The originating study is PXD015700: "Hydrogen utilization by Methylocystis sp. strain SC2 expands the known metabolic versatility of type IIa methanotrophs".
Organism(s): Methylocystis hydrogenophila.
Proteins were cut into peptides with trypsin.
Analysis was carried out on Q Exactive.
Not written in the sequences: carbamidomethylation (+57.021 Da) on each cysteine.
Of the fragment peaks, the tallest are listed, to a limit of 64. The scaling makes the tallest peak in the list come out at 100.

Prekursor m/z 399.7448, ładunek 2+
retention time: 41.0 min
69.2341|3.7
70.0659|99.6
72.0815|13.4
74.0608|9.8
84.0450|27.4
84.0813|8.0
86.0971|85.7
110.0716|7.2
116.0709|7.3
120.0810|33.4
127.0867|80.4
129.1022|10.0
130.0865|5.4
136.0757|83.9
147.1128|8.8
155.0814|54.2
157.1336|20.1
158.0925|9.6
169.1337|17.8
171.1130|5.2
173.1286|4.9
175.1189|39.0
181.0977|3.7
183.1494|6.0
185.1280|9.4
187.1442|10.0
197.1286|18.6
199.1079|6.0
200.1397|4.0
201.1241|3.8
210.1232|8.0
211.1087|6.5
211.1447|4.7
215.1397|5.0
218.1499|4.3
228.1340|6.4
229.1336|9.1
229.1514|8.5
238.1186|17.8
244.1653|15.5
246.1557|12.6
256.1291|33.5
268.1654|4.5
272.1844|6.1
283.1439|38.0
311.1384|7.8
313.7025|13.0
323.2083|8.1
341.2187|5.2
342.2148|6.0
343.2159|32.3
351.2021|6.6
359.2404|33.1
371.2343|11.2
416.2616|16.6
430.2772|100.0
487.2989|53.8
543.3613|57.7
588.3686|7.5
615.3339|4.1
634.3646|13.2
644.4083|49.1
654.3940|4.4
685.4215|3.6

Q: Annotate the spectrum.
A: imm(P) = 70.0659, imm(T) = 74.0608, imm(L/I) = 86.0971, a_2 = 127.0867, b_2 = 155.0814, internal LA-CO = 157.1336, y_1-NH3 = 158.0925, internal PT-CO = 171.1130, y_1 = 175.1189, internal PT-H2O = 181.0977, internal LA = 185.1280, internal TL-CO = 187.1442, internal TL-H2O = 197.1286, internal PT = 199.1079, internal TL = 215.1397, a_3 = 228.1340, b_3-H2O = 238.1186, y_2 = 246.1557, b_3 = 256.1291, y_5++ = 272.1844, y_6-H2O++ = 313.7025, y_3-NH3 = 342.2148, b_4-H2O = 351.2021, y_3 = 359.2404, y_7++ = 371.2343, y_4 = 430.2772, y_5 = 543.3613, y_6 = 644.4083

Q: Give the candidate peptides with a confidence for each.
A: GPTLAIAR - near certain, 99%